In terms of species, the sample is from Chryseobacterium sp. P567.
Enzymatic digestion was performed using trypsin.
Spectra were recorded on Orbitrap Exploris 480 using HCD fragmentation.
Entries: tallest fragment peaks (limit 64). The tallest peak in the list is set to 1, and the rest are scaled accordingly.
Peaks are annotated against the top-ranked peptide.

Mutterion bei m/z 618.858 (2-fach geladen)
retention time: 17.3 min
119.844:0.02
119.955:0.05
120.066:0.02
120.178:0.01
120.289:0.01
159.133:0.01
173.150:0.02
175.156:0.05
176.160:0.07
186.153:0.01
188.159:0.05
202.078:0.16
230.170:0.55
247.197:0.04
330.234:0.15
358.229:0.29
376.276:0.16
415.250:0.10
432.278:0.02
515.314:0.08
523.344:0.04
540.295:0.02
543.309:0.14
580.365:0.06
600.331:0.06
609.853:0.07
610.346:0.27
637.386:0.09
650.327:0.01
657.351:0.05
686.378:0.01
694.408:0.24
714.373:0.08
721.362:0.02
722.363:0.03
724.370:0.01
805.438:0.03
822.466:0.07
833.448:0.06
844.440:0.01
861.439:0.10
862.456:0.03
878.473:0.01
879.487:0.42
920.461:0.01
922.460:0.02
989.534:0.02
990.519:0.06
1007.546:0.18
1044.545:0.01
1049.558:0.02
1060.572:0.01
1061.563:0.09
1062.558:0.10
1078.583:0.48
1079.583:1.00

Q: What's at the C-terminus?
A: K = lysine.

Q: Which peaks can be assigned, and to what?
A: 376.276 [y1]; 523.344 [y2]; 580.365 [y3]; 637.386 [y4]; 694.408 [y5]; 822.466 [y6]; 879.487 [y7]; 358.229 [b1]; 415.250 [b2]; 543.309 [b3]; 600.331 [b4]; 657.351 [b5]; 714.373 [b6]; 861.439 [b7]; 805.438 [y6-NH3]; 862.456 [y7-NH3]; 330.234 [a1]; 515.314 [a3]; 686.378 [a6]; 833.448 [a7]; 609.853 [precursor-H2O 2+]; 610.346 [precursor-NH3 2+]; 230.170 [tag ion]

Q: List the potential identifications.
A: [TMT6plex]-QGQGGGFK[TMT6plex]
Probability correct: 99%

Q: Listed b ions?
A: b1, b2, b3, b4, b5, b6 and b7.

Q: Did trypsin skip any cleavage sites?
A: There are none.

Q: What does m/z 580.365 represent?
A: m/z 580.365: y3, the last 3 residues (GFK), charge 1+.